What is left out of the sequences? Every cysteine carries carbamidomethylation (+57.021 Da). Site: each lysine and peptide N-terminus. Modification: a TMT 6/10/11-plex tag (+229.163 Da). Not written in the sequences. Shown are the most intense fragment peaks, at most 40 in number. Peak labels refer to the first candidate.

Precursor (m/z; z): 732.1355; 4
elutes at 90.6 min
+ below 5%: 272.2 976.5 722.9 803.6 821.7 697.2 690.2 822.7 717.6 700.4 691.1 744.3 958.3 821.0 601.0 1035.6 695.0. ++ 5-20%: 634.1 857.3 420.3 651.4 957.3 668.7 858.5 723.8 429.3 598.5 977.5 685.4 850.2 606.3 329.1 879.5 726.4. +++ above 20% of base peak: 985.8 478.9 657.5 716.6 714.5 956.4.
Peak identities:
m/z 985.8: y19^2 or b17^2
m/z 478.9: y9^2 or b7^2
m/z 714.5: b11^2
m/z 956.4: y9 or b7
m/z 857.3: b6
m/z 651.4: y6-H2O
m/z 858.5: b6 isotope
m/z 685.4: y14^2
m/z 606.3: y12^2
m/z 329.1: y3
m/z 272.2: y2
m/z 744.3: b5
Candidate sequences:
  LQDASLVPCTLEGTPGTSAELNLGPR | fairly high
PTMs: only the fixed ones
Molecular formula: C122[13C]4H210N33[15N]O43S
Monoisotopic mass: 2924.5116 Da
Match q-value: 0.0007
Source protein: RELT-like protein 2 (Rell2, Q8BRJ3)
Organism: Mus musculus

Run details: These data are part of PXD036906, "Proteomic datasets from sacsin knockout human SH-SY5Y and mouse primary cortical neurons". The sample is from Mus musculus. Proteins were proteolysed with trypsin. How were the ions fragmented? By CID. Fragment tolerance: 0.5 m/z.